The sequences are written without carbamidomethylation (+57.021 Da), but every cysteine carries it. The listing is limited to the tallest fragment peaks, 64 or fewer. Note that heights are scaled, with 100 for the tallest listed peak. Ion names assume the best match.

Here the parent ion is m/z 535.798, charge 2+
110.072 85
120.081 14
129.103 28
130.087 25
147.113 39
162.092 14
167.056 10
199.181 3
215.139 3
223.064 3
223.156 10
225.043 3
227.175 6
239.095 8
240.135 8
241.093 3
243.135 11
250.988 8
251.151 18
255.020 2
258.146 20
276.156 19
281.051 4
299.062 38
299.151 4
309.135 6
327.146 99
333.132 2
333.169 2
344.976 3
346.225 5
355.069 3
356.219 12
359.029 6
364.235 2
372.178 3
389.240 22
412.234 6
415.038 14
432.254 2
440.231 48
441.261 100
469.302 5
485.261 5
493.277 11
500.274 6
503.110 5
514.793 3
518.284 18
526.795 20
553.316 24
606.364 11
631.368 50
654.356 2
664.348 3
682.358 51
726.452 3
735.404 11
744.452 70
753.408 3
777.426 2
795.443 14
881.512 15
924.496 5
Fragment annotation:
y1	147.113
y2	276.156
y3	389.240
y4	518.284
y5	631.368
y6	744.452
y7	881.512
y7++	441.261
b2	327.146
b3	440.231
b4	553.316
b5	682.358
b6	795.443
y1-H2O	129.103
y1-NH3	130.087
y2-H2O	258.146
y4-H2O	500.274
y7-H2O++	432.254
b2-H2O	309.135
b5-H2O	664.348
b6-H2O	777.426
a1	162.092
a2	299.151
a3	412.234
precursor-H2O++	526.795
internal LL-CO	199.181
internal LE-CO	215.139
internal HL-CO	223.156
internal LL	227.175
internal LE	243.135
internal HL	251.151
internal LLE	356.219
internal HLL	364.235
internal ELE	372.178
internal LLEL	469.302
internal LELE	485.261
internal HLLE	493.277
imm H	110.072
imm F	120.081
Best match: [Acetyl]-FHLLELEK
P(correct): 99%
Calculated monoisotopic mass: 1069.5808 Da | Neutral mass: 1069.581 Da

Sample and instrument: The sample derives from Homo sapiens. Proteins were digested with trypsin. Fragmentation was carried out by HCD.